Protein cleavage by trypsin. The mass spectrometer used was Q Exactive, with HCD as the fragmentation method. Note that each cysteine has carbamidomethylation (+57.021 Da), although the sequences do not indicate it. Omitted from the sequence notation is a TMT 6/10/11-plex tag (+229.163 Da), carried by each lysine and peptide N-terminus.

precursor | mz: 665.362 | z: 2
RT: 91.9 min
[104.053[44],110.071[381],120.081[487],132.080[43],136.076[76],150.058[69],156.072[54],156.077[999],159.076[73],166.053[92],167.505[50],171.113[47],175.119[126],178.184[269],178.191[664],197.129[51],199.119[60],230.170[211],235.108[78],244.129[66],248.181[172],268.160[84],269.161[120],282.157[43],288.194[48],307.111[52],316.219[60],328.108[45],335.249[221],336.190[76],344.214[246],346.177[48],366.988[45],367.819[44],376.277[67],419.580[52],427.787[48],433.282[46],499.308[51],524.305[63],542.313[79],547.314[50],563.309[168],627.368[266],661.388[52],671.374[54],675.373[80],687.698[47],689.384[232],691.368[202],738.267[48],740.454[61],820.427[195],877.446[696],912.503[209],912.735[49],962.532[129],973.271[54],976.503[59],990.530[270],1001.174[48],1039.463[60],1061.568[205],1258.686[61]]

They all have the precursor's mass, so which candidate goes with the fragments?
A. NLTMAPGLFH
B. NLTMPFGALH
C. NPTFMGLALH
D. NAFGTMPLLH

C, namely NPTFMGLALH. For the b and y ions, the match counts are 3 for A, 6 for B, 9 for C and 4 for D.

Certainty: 99%
Peak labels: 156.08 = y1 | 877.45 = b6 | 120.08 = imm(F) | 110.07 = imm(H) | 990.53 = b7 | 344.21 = b1 | 689.38 = b4 | 230.17 = cleaved tag | 1061.57 = b8 | 820.43 = b5 | 962.53 = a7 | 269.16 = y2 | 542.31 = b3 | 524.31 = b3-H2O | 316.22 = a1 | 671.37 = b4-H2O | 661.39 = a4 | 346.18 = internal-PTF | 171.11 = internal-GL | 104.05 = imm(M)